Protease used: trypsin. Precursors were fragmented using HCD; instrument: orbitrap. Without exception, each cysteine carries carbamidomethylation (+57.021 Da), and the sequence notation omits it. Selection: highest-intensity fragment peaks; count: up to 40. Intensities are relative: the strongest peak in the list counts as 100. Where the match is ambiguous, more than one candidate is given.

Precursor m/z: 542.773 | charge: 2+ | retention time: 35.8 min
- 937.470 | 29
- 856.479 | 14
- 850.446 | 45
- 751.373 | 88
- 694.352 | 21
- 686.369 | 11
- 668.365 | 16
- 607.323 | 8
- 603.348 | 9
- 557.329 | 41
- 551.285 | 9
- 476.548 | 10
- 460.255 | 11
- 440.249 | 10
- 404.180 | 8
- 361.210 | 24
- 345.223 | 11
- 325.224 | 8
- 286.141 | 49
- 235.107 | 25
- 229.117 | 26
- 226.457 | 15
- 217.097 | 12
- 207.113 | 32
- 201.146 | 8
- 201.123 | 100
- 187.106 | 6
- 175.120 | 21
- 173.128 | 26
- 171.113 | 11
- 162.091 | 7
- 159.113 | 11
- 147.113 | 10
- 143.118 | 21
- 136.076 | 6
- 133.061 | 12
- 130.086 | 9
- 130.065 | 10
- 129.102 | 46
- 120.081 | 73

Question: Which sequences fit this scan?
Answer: FSVGSFDAVR (0.99)

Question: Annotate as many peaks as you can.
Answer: y1 at 175.120; y3 at 345.223; y4 at 460.255; y5 at 607.323; y6 at 694.352; y7 at 751.373; y8 at 850.446; y9 at 937.470; b2 at 235.107; b2-18 at 217.097; a2 at 207.113; int(AV-28) at 143.118; int(SV-28) at 159.113; int(AV) at 171.113; int(SV) at 187.106; int(DAV) at 286.141; Imm-F at 120.081

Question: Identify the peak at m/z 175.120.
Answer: The m/z 175.120 peak is y1, meaning the last residue (R), charge 1+.

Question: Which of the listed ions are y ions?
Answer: y1, y3, y4, y5, y6, y7, y8 and y9.